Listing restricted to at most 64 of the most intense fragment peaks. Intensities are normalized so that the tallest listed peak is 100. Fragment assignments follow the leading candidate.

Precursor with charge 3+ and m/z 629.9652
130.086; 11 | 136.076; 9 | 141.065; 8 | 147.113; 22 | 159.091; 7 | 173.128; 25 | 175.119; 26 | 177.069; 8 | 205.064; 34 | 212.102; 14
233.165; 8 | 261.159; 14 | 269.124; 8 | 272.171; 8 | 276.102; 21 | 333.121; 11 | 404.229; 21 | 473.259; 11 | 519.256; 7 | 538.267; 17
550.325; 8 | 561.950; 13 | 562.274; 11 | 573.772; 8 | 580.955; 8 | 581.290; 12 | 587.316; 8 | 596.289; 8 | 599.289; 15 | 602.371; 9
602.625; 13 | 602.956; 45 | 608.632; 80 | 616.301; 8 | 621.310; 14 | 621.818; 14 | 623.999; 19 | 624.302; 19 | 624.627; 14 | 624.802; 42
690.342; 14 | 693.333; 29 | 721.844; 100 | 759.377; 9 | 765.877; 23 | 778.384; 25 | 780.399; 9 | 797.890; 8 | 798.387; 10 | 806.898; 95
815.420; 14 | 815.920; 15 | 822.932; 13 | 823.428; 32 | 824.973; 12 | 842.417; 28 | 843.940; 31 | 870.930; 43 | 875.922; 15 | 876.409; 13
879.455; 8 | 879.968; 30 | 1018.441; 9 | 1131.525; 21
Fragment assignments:
| m/z | ion |
|---|---|
| 141.065 | b2-CH4SO+ |
| 175.119 | y1+ |
| 177.069 | a2+ |
| 205.064 | b2+ |
| 212.102 | b3-CH4SO+ |
| 269.124 | b4-CH4SO+ |
| 276.102 | b3+ |
| 333.121 | b4+ |
| 473.259 | y8++ |
| 538.267 | y15+++ |
| 561.950 | y16+++ |
| 580.955 | y17+++ |
| 581.290 | y17+++ isotope |
| 596.289 | y10++ |
| 608.632 | parent-CH4SO+++ |
| 624.802 | y11++ |
| 690.342 | y6+ |
| 693.333 | y12++ |
| 721.844 | y13++ |
| 778.384 | y14++ |
| 797.890 | y15-H2O++ |
| 798.387 | y15-NH3++ |
| 806.898 | y15++ |
| 842.417 | y16++ |
| 870.930 | y17++ |
Matches:
#1 M[Oxidation]GAGLGHGMDRVGSEIER [0.99]
Modifications: oxidation on M1 | Chemical formula: C75H126N26O27S2 | Monoisotopic mass: 1886.8727 Da | Precursor error: +0.6 ppm | Explained intensity: 53% | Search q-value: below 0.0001 | From protein: Heterogeneous nuclear ribonucleoprotein M (Hnrnpm, Q9D0E1) | Protein positions: 418-435 | Residues whose order the peaks leave open: M9-D10, R11-V12, G13-E17

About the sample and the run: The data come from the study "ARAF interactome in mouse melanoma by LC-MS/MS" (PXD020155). Origin (species): Mus musculus. Sample conditions: strain: NRAS-mutated mouse melanoma cells; material: cultured melanoma cells; medium: HAM F-12 with 10% fetal bovine serum; extract: anti-ARAF immunoprecipitation, on-bead tryptic digest. Proteins were proteolysed with trypsin. Instrument: Q Exactive HF-X; fragmentation: HCD.